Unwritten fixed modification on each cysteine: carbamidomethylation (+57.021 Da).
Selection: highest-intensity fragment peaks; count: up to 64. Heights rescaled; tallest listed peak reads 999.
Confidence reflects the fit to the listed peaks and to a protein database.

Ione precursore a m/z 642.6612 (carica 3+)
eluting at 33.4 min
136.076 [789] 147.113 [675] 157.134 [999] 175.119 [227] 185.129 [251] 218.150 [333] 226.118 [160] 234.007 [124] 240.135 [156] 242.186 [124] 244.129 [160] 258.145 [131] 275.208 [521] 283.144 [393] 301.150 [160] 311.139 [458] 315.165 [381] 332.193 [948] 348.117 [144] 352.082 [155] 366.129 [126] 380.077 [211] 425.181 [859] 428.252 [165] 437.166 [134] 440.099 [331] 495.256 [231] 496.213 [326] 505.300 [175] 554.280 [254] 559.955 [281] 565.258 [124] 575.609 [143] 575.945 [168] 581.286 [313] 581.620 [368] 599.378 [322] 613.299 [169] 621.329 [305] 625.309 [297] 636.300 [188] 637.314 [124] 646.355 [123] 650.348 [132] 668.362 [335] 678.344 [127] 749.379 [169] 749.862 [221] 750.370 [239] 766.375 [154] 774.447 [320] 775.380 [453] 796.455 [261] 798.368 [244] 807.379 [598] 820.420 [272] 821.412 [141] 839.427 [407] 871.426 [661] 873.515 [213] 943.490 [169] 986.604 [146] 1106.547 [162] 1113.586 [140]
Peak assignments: 157.134 a2; 136.076 immonium Y; 147.113 y1; 871.426 y14++; 807.379 y13++; 275.208 y2; 775.380 y13-CH4SO++; 839.427 y14-CH4SO++; 581.620 y14+++ iso1; 668.362 y5; 581.286 y14+++; 621.329 parent-CH4SO+++; 820.420 b8; 796.455 y6; 185.129 b2; 798.368 y13-H2O++; 750.370 y12++ iso1; 749.862 y12++; 505.300 y4; 943.490 y7; 749.379 b7; 428.252 b4; 1106.547 y8; 348.117 int. DSY-H2O; 437.166 int. DSYA; 650.348 y5-H2O; 258.145 b5++; 678.344 b6; 366.129 int. DSY
Assignment: ALKDSYAAYM(+15.99)KYTEKK
Assignment confidence: 99%
Modifications: oxidation on M10; Error: +0.7 ppm; Share of listed intensity explained: 51%; Backbone bonds with an ion: 13 of 15; Protein's organism: Ectocarpus siliculosus; Order not shown by the fragments: A1-L2, T13-E14

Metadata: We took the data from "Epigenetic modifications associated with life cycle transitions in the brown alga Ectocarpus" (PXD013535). The biological material was derived from Ectocarpus siliculosus. Conditions of this sample: strain: Ec32; material: histones from isolated nuclei; extract: acid-extracted histones, SDS-PAGE gel band, protease digest. The digesting enzyme was trypsin. The peptide ions were fragmented by HCD; the mass spectrometer was Q Exactive HF-X.